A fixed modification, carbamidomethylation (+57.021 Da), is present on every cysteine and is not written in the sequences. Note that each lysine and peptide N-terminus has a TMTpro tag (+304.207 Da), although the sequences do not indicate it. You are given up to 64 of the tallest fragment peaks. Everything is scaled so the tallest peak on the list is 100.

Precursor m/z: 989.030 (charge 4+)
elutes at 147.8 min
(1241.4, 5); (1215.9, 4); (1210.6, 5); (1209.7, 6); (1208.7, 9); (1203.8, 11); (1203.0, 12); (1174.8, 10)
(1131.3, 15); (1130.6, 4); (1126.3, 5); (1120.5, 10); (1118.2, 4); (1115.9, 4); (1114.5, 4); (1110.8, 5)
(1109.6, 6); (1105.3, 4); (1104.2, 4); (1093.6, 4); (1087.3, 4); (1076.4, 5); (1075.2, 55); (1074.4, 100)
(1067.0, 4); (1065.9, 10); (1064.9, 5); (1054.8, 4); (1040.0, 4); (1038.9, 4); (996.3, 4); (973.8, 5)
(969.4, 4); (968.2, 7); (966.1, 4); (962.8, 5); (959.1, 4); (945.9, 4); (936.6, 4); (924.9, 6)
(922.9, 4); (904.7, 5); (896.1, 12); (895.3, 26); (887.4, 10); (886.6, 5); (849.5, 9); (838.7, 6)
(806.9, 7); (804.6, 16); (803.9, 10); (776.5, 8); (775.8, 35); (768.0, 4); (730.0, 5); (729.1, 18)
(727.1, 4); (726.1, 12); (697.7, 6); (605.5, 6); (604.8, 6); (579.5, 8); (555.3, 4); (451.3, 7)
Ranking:
1. DYVNSLLVQGGVGSLPGTSNSM[Oxidation]PPLDVENIQK, good
Elemental formula: C160[13C]14H284N40[15N]4O57S; Explained intensity: 35%; Bonds covered: 7 of 31; Stretches of unproven order: D1-V8, Q9-G11, G13-L15, P16-M22, P23-I30
Marked peaks:
- y(1), 451.3
- y(2), 579.5
- b(11)++, 726.1
- y(10)++, 729.1
- b(12)++, 775.8
- y(17)++, 1074.4
- y(20)++, 1203.0
- b(8), 1208.7
- b(8) isotope, 1209.7

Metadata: The sample material stems from Homo sapiens. Sample conditions: strain: Ramos; material: cells. The protease here was trypsin. Fragmentation was carried out by CID. Fragment m/z values are accurate only to about 0.5.